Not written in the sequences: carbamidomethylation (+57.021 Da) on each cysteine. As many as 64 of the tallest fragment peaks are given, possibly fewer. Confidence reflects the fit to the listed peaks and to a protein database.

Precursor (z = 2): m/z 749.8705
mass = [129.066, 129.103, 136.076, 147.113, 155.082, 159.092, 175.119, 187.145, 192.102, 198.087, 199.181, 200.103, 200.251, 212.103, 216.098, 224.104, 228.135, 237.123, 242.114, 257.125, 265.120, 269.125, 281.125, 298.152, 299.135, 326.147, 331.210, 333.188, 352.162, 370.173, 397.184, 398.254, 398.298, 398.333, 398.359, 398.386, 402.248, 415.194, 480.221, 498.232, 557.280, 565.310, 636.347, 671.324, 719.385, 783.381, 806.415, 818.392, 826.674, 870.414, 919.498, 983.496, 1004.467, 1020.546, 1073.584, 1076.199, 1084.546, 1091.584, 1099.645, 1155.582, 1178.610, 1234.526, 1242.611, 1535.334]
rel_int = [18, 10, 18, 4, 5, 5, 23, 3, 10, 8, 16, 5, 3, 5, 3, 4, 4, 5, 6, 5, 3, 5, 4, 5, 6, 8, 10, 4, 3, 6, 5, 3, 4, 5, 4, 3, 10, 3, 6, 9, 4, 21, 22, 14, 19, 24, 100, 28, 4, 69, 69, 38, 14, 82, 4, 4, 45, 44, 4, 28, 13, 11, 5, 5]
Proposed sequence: AGAGSATLSM[Oxidation]AYAGVR
Confidence: 0.99
Mods: oxidation on M10 | Molecular formula: C62H103N19O22S | Theoretical neutral mass: 1497.7246 Da | Precursor error: +1.2 ppm | Explained intensity: 75% | Cleavages seen: 13 of 15 | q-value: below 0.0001 | Neutral mass: 1497.726 Da
Peaks accounted for:
129.066 → b2+
136.076 → immonium Y
175.119 → y1+
198.087 → internal AGS-H2O
200.103 → b3+
216.098 → internal AGS
228.135 → internal AGV
257.125 → b4+
326.147 → b5-H2O+
331.210 → y3+
397.184 → b6-H2O+
402.248 → y4+
415.194 → b6+
498.232 → b7-H2O+
565.310 → y5+
636.347 → y6+
719.385 → y7-CH4SO+
783.381 → y7+
806.415 → y8-CH4SO+
870.414 → y8+
919.498 → y9-CH4SO+
983.496 → y9+
1020.546 → y10-CH4SO+
1084.546 → y10+
1091.584 → y11-CH4SO+
1155.582 → y11+
1178.610 → y12-CH4SO+
1242.611 → y12+

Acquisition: Species sampled: Schistosoma mansoni. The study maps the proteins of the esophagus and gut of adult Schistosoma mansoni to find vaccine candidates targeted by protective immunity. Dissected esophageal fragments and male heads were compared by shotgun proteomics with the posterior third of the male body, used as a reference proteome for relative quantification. Recorded for this sample: material: esophageal fragment; time: adult, 45 days after mouse infection. Digested with trypsin.